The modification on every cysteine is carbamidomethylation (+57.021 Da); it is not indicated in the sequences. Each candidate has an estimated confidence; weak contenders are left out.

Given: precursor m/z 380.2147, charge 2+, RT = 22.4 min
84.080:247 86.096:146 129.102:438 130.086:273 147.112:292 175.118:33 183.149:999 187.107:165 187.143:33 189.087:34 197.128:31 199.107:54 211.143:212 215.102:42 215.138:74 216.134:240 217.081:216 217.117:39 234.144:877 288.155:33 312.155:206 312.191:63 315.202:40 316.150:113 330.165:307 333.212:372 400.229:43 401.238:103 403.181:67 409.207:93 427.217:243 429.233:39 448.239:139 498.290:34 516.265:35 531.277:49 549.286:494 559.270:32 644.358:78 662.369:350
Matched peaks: imm(K-NH3) at 84.08; imm(L/I) at 86.10; y1-H2O at 129.10; y1-NH3 at 130.09; y1 at 147.11; a2 at 183.15; internal VS at 187.11; internal LT-CO at 187.14; internal TD-CO at 189.09; internal LT-H2O at 197.13; b2 at 211.14; internal DV at 215.10; internal LT at 215.14; y2-H2O at 216.13; internal TD at 217.08; y2-NH3 at 217.12; y2 at 234.14; internal LTD-H2O at 312.16; b3 at 312.19; y3-H2O at 315.20; internal TDV at 316.15; internal LTD at 330.17; y3 at 333.21; internal TDVS at 403.18; b4-H2O at 409.21; b4 at 427.22; internal LTDV at 429.23; y4 at 448.24; y5-H2O at 531.28; y5 at 549.29; y6-H2O at 644.36; y6 at 662.37
Suggested sequence: PLTDVSK
Reliability: confident
Modifications: none; Formula: C33H58N8O12; Theoretical neutral mass: 758.4174 Da; Explained intensity: 95%; Bond coverage: 6 of 6; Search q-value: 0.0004; Source protein: SusC-like TonB-dependent receptor (Fjoh_4814, A5FAF5); Species: Flavobacterium johnsoniae; Neutral mass: 758.415 Da; Residues whose order the peaks leave open: none

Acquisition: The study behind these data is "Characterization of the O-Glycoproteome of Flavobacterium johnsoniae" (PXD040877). This one is from Flavobacterium johnsoniae UW101. Sample details: strain: UW101; extract: SDS-PAGE gel bands, trypsin digest. Protein digestion was performed with trypsin. Mass spectrometer used: Orbitrap Fusion Lumos.